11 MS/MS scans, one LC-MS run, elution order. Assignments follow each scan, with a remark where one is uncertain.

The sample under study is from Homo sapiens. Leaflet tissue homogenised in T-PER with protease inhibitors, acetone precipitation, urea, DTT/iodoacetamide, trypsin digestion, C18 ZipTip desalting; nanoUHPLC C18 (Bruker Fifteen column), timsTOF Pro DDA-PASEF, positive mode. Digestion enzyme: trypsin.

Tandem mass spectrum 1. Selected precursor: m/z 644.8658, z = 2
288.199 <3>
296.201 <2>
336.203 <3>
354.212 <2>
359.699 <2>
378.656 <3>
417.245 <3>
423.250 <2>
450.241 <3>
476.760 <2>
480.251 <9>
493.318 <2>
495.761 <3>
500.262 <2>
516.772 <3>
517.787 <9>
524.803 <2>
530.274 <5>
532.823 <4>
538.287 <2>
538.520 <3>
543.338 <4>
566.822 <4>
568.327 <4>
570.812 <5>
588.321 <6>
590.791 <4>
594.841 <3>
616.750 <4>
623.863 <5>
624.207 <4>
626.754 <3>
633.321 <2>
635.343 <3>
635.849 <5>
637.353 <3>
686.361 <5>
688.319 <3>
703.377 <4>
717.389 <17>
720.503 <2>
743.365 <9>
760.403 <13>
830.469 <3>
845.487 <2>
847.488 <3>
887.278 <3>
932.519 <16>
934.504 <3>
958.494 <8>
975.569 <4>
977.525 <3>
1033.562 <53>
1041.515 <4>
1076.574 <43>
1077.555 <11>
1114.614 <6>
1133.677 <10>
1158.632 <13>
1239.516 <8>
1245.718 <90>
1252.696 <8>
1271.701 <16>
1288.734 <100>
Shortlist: {"[+43.0058]-LVTSKGDKELR": "80%"}
Peak labels: 1288.734 precursor; 1033.562 y9; 717.389 y6; 932.519 y8; 1114.614 b10; 635.849 precursor-18^2; 566.822 y10^2; 417.245 y3; 288.199 y2; 845.487 y7; 423.250 y7^2

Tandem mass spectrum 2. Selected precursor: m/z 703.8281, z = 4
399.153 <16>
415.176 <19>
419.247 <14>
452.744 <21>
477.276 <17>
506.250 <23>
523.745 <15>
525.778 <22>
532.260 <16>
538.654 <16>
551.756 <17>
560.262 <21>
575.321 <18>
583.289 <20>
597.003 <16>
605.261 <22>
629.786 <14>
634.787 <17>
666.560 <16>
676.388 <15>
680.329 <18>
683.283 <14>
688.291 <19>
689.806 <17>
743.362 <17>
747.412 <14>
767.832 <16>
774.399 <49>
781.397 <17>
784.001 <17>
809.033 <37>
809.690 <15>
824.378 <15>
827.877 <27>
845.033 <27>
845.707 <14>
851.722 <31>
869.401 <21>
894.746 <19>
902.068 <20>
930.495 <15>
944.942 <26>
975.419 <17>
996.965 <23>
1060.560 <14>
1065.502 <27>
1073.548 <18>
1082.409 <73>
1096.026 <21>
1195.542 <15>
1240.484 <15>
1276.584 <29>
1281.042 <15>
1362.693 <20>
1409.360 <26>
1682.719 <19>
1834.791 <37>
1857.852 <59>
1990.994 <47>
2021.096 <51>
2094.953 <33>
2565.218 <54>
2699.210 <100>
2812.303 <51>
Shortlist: none found

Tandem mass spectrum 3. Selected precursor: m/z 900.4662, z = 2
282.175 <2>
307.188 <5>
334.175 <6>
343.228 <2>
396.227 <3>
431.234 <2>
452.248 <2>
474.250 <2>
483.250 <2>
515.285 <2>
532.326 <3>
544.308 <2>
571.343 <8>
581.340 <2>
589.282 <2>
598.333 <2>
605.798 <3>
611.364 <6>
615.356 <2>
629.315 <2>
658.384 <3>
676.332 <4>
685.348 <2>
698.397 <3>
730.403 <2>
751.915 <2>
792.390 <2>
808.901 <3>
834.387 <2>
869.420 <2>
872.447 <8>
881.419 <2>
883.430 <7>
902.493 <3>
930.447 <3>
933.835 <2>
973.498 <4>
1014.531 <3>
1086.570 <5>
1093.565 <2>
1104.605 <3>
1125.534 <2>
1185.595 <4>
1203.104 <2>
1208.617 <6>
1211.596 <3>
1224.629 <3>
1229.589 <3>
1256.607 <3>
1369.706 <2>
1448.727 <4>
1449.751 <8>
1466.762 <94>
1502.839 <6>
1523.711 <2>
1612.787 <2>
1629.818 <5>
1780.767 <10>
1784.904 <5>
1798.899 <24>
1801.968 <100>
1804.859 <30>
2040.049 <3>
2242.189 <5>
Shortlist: {"[+57.0215]-LYPIANGNNQSPVDIK": "85%"}
Peak labels: 1466.762 y14; 1449.751 y14-17; 571.343 y5; 883.430 b8-17; 334.175 b2; 1629.818 y15; 1448.727 y14-18; 1185.595 y11; 658.384 y6; 396.227 internal PIAN; 1256.607 y12; 1229.589 b11; 1211.596 b11-18; 1014.531 y9; 544.308 b4; 615.356 b5; 685.348 y13^2; 1612.787 y15-17; 1523.711 b14-17; 1125.534 b10-17; 431.234 b3; 1369.706 y13

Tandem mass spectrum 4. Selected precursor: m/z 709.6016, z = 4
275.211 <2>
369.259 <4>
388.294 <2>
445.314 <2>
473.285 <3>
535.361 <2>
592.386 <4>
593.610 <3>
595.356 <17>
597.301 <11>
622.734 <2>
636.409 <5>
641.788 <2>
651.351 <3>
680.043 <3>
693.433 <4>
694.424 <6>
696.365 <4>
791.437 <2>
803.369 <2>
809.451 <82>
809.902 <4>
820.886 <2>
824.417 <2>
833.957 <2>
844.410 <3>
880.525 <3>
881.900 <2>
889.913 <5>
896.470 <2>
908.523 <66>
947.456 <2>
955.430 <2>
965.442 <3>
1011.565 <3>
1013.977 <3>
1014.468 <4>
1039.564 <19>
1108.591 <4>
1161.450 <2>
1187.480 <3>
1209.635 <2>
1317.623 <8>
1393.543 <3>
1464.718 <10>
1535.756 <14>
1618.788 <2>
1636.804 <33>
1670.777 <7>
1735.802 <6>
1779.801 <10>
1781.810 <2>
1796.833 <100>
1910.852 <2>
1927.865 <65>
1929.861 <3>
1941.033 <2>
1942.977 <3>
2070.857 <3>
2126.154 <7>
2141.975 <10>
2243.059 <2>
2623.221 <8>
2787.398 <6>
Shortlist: {"LVRPEVDVMC[+57.0215]TAFH[+57.0215]DNEETFLKK": "30%", "LVRPEVDVMC[+57.0215]TAFHD[+57.0215]NEETFLKK": "15%", "LVRPEVDVMC[+57.0215]TAFHDNEE[+57.0215]TFLKK": "15%", "LVRPEVDVMC[+57.0215]TAFHDNE[+57.0215]ETFLKK": "10%"}
Localization is not certain.
Peak labels for the first candidate: 1796.833 y14; 809.451 b7; 908.523 b8; 1927.865 y15; 1636.804 y13; 1039.564 b9; 595.356 b5; 1535.756 y12; 2141.975 y17; 1779.801 y14-17; 1464.718 y11; 2623.221 y21; 694.424 b6; 636.409 y5; 889.913 y14-18^2; 369.259 b3; 809.902 y13-18^2; 880.525 a8; 1013.977 y16^2; 1011.565 a9; 535.361 y4; 955.430 y15-18^2; 1618.788 y13-18; 791.437 b7-18; 275.211 y2; 388.294 y3; 1910.852 y15-17

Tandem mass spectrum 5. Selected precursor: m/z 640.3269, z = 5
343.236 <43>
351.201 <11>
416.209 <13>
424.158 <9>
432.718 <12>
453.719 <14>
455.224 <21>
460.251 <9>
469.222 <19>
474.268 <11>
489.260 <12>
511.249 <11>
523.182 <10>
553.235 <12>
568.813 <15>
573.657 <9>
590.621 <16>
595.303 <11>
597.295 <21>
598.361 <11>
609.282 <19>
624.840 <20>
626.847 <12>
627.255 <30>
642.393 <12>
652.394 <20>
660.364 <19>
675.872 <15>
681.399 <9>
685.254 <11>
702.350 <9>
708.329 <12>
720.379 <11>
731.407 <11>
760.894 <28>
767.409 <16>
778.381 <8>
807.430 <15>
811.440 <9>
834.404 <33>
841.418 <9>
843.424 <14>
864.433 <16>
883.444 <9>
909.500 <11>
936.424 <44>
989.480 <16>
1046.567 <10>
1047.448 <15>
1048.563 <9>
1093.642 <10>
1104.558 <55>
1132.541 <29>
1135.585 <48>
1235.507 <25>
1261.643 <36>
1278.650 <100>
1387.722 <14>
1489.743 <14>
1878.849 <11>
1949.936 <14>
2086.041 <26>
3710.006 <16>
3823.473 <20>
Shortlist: {"KVADALTNAVAHVDDM[+15.9949]PNALSALSDLH[+57.0215]AHK": "10%", "KVADALTNAVAHVDDM[+15.9949]PNALSALSDLHAH[+57.0215]K": "10%", "KVADALTNAVAHVDDM[+15.9949]PNALSALSD[+57.0215]LHAHK": "5%"}
Localization is not certain.
Peak labels for the first candidate: 1135.585 y10; 834.404 b16^2; 760.894 b15^2; 624.840 y11^2; 660.364 y12^2; 864.433 y7; 1949.936 b19; 1387.722 b14-18; 489.260 y8^2; 432.718 y7^2; 598.361 b6; 1048.563 y9; 681.399 b7-18

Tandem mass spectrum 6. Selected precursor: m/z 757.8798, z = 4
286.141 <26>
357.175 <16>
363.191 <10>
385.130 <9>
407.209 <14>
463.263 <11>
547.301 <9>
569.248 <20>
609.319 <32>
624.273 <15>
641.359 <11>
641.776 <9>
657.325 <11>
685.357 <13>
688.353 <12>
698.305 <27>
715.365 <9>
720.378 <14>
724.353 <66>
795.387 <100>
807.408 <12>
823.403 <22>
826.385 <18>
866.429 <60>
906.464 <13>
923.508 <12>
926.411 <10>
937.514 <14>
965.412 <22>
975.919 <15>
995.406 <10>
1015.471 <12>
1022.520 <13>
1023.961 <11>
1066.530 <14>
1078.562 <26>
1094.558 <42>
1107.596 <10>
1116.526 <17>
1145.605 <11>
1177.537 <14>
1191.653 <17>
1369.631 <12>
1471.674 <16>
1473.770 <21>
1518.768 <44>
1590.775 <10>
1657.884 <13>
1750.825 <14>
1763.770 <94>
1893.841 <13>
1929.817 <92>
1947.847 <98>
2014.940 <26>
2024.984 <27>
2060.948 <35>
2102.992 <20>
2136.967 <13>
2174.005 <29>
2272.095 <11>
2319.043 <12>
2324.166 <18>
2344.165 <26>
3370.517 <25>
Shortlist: {"VADALTNAVAH[+15.9949]VDDM[+15.9949]PNALSALSDLHAHK": "25%", "VADALTNAVAHVDDM[+15.9949]P[+15.9949]NALSALSDLHAHK": "10%"}
Localization is not certain.
Peak labels for the first candidate: 2174.005 y20; 1078.562 y10; 286.141 b3; 2344.165 y22; 1473.770 y14; 2102.992 y19; 1191.653 y11; 357.175 b4; 720.378 y6; 685.357 b7; 807.408 y7

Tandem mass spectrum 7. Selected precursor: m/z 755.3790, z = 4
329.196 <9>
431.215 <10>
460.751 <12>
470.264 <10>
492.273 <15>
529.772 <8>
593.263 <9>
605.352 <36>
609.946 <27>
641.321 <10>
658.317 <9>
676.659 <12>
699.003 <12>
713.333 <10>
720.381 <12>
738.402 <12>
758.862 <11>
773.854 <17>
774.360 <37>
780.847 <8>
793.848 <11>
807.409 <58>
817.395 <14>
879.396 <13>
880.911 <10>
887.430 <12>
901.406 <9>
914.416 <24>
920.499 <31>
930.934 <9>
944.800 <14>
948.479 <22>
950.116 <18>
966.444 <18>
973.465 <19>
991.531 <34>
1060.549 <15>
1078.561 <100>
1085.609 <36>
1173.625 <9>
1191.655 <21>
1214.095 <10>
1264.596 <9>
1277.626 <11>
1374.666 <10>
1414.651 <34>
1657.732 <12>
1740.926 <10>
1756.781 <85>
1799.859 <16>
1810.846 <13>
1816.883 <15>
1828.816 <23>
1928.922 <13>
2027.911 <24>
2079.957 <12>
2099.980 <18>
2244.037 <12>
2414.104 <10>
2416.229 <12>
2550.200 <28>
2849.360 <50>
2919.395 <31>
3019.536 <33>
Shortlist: {"VADALTNAVAHVDDMPNALSALSDLHAHK, carrying a sodium ion in place of a proton (+21.982 Da) at an undetermined site": "90%"}
Peak labels: 1078.561 y10; 1756.781 b17; 807.409 y7; 605.352 y5; 1414.651 b14; 991.531 y9; 920.499 y8; 2919.395 y28; 2027.911 b20; 914.416 b18^2; 1191.655 y11; 950.116 y27^3; 1060.549 y10-18; 492.273 y4; 460.751 y8^2; 720.381 y6; 1277.626 b13; 2414.104 b24; 470.264 b5; 1173.625 y11-18

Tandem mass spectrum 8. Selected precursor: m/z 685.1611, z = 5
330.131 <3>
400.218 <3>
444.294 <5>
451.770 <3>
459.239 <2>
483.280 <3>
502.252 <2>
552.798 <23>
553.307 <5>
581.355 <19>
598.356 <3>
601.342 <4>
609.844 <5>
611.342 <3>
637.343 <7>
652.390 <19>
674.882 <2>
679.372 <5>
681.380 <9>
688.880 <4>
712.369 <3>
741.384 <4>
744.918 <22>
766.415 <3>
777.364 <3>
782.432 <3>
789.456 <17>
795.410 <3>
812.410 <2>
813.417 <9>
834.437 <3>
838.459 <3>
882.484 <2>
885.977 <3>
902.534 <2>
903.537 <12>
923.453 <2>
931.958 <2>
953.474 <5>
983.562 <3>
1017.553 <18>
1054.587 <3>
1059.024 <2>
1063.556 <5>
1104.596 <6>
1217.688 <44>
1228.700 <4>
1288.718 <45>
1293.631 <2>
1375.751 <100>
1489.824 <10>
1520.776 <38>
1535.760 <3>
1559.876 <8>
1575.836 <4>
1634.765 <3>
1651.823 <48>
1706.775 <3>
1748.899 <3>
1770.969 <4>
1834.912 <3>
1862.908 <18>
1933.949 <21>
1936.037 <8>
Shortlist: {"KVADALTNAVAHVDDMPNALSALSDLHAHK[+27.9949]LR": "90%"}
Peak labels: 1375.751 y12; 1651.823 b16; 1288.718 y11; 1217.688 y10; 1520.776 b15; 552.798 y9^2; 744.918 y13^2; 1933.949 b19; 581.355 y4; 652.390 y5; 1862.908 b18; 1017.553 y8; 789.456 y6; 1559.876 y14; 637.343 b13-17^2; 1104.596 y9; 679.372 y12-18^2; 444.294 y3; 1770.969 y16; 598.356 b6; 451.770 y7^2; 1634.765 b16-17; 1834.912 a18; 400.218 internal ALTN; 483.280 b10-18^2; 983.562 b10; 330.131 internal VDD; 885.977 y16^2; 1054.587 b11; 902.534 y7; 923.453 b18-17^2; 931.958 b18^2; 502.252 internal HAHK[+27.9949]; 1059.024 b21-17^2

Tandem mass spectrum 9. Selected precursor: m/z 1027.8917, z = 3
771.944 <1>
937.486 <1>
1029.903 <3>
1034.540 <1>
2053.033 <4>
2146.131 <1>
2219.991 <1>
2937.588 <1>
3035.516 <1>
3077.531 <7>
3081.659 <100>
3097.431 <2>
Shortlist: {"LLSHC[+57.0215]LLVTLAAHLPAEFTPAVH[+57.0215]ASLDK": "20%", "LLSHC[+57.0215]LLVTLAAHLPAEFTPAVHASLD[+57.0215]K": "10%", "LLSHC[+57.0215]LLVTLAAHLPAE[+57.0215]FTPAVHASLDK": "5%"}
Localization is not certain.
Peak labels for the first candidate: 3081.659 precursor; 771.944 b14^2; 2146.131 y20

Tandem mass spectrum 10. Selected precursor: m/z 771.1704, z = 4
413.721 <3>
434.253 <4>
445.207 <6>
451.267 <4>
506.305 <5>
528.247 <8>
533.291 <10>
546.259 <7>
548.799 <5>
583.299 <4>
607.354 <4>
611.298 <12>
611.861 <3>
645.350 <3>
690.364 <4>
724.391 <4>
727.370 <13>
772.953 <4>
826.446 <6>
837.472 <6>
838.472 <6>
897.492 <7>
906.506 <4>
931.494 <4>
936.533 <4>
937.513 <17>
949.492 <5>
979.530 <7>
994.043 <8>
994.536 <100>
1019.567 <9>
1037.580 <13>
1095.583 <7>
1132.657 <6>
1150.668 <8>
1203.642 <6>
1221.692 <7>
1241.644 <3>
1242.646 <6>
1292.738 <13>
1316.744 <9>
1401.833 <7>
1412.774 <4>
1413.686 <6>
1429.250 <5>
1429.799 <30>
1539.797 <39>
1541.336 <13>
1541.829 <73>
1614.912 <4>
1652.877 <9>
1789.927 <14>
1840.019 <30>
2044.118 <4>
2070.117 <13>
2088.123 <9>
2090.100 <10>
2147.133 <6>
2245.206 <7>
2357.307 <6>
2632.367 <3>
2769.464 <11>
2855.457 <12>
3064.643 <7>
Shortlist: {"LLSHC[+57.0215]LLVTLAAHLPAEFTPAVH[+57.0215]ASLDK": "90%"}
Peak labels: 994.536 y9; 1539.797 y14; 1429.799 b13; 1840.019 b17; 1789.927 y16; 1292.738 b12; 1541.336 precursor^2; 2070.117 b19-18; 1037.580 b9; 727.370 y6; 2855.457 y26; 611.298 b5; 533.291 y5; 1019.567 b9-18; 2088.123 b19; 1652.877 y15; 1150.668 b10; 994.043 b18^2; 1095.583 y10; 546.259 internal PAEFT; 2245.206 y21; 1221.692 b11; 897.492 y8; 1242.646 y11; 1132.657 b10-18; 838.472 b7 isotope; 445.207 internal PAEF; 837.472 b7; 826.446 y7; 936.533 b8; 724.391 b6; 451.267 b4; 583.299 a5; 413.721 y7^2

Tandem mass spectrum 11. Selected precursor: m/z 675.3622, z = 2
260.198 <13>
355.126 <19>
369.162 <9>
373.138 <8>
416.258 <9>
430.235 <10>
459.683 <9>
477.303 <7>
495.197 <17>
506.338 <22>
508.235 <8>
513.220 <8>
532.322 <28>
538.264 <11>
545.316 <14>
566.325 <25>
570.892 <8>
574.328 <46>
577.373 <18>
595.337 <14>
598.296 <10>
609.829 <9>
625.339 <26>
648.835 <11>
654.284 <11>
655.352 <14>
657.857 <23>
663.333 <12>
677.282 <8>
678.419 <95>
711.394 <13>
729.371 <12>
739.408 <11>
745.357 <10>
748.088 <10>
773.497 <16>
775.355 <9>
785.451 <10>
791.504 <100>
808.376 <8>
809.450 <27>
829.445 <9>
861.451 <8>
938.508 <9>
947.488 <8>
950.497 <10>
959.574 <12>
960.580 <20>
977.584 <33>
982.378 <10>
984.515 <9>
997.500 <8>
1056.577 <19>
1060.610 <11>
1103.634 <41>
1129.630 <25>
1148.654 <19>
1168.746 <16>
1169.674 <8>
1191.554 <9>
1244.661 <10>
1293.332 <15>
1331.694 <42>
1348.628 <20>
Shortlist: {"DSST[-18.0106]WLTAFVLK": "70%", "DSS[-18.0106]TWLTAFVLK": "15%"}
Localization is not certain.
Peak labels for the first candidate: 791.504 y7; 678.419 y6; 574.328 y10^2; 977.584 y8; 1129.630 y10-18; 506.338 y4; 355.126 b4-18; 577.373 y5; 773.497 y7-18; 260.198 y2; 959.574 y8-18; 1060.610 y9; 654.284 b6-18; 373.138 b4